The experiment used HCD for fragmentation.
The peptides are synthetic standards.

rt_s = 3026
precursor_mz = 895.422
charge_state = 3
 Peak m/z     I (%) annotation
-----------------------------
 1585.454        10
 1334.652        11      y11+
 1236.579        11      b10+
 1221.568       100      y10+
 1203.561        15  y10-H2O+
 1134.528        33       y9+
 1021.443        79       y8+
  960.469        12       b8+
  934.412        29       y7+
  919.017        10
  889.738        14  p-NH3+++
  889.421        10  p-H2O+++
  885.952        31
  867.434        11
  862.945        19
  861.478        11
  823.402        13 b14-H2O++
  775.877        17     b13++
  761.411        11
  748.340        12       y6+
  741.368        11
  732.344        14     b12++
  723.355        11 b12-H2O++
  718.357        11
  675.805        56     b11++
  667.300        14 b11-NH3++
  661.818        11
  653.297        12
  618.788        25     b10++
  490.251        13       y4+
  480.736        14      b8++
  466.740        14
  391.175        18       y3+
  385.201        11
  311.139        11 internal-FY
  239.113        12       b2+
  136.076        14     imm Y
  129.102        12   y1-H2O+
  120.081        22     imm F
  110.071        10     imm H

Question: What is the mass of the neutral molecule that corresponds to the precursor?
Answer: That works out to 2683.244 Da: (m/z − 1.00728) × 3.

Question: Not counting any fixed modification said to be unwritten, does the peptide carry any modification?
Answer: No reportable modification.

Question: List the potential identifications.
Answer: HTKGPEFYFENISLSWEEVEDK
Estimated probability: 0.99
Other candidates: none

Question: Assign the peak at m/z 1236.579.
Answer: Ion b10+ is the peak at m/z 1236.579: the first 10 residues (HTKGPEFYFE), charge 1+.